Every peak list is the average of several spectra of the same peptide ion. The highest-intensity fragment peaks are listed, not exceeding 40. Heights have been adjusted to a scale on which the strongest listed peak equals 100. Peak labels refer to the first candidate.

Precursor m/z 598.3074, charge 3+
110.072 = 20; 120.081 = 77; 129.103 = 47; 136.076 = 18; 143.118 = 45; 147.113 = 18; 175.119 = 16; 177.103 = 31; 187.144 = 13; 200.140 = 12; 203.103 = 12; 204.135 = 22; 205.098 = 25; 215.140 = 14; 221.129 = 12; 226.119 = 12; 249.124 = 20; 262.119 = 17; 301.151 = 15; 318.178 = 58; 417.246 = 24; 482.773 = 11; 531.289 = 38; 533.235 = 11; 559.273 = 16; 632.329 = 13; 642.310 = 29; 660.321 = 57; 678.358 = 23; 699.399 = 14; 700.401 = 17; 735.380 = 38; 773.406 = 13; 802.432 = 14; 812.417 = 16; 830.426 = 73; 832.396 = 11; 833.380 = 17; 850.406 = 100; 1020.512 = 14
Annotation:
  120.081 imm F
  129.103 y(1)-H2O
  147.113 y(1)
  177.103 internal GF-CO
  187.144 internal TL-CO
  204.135 y(2)
  205.098 internal GF
  215.140 internal TL
  262.119 internal FN
  301.151 y(3)-NH3
  318.178 y(3)
  417.246 y(4)
  531.289 y(5)
  559.273 b(5)
  632.329 a(6)
  642.310 b(6)-H2O
  660.321 b(6)
  678.358 y(6)
  735.380 y(7)
  773.406 b(7)
  802.432 a(8)
  812.417 b(8)-H2O
  830.426 b(8)
  833.380 y(8)-NH3
  850.406 y(8)
  1020.512 y(10)
Interpretation: KIDSDTLGLN[Deamidated]GFNVNGK (confidence 99%)
Mods: deamidation on N10
Elemental formula: C77H125N21O28
Intensity explained: 78%

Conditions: The sample was prepared from Escherichia coli. Method used for fragmentation: HCD.